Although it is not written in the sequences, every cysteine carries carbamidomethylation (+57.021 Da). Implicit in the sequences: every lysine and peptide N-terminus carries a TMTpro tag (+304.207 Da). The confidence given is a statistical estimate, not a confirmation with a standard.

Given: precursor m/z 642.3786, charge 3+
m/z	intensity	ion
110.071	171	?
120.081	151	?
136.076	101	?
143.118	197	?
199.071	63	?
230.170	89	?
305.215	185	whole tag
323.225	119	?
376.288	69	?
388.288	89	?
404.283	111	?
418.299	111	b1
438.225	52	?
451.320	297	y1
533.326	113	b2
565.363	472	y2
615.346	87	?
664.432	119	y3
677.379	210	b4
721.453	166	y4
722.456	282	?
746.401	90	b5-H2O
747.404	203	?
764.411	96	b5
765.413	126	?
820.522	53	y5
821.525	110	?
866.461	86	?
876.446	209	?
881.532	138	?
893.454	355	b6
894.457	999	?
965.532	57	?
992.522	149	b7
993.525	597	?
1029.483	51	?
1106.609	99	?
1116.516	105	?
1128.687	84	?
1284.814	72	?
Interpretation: IDSGSEVIVGVNK, probability 99%
Modified residues: only the fixed ones
Chemical formula: C72[13C]14H147N17[15N]4O27
Calculated monoisotopic mass: 1924.1126 Da
Mass error: +0.7 ppm
Intensity explained: 35%
Cleavages seen: 11 of 12
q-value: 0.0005
Protein's organism: Rattus norvegicus
Order not fixed by the main ion series: S3-G4

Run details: The specimen is from Rattus norvegicus. Conditions of this sample: material: hippocampus; time: young adult (8 weeks old at start); tmt mix: ethanol gavage and water gavage rats; fraction: 1. The sample was digested using trypsin. Measurements were performed with Q Exactive HF as the instrument.